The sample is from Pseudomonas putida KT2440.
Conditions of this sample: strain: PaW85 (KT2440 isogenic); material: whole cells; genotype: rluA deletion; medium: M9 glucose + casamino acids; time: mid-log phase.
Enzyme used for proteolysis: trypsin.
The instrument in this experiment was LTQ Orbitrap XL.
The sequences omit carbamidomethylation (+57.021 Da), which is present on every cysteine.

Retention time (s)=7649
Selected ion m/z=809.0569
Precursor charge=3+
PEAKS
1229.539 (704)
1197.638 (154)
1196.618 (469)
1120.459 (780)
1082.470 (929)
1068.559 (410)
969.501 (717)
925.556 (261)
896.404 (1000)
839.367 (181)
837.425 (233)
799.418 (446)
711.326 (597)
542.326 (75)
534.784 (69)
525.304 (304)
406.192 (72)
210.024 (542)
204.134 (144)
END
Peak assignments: 204.134: y2 +GK, 406.192: y4 +SD, 711.326: y7 +GTF, 896.404: y10 +GGA, 1082.470: y12 +GE, 1229.539: y13 +F, 542.326: b5, 969.501: b9, 1068.559: b10 +V, 534.784: b10^2+, 1196.618: b11 +Q, 525.304: b5-17
Shortlist:
1. KSVLNPESNVQFGEGGAGTFSDGK, 90%
Mods: none
Elemental formula: C104H161N29O38
Share of listed intensity explained: 68%
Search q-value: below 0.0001
From protein: FAD-dependent protein C-terminal domain-containing protein (PP_1134, Q88NS1)
Location: 145-168
Protein's organism: Pseudomonas putida
Order not fixed by the main ion series: K1-N5, P6-N9, G13-E14, G15-A17, G18-F20, S21-D22, G23-K24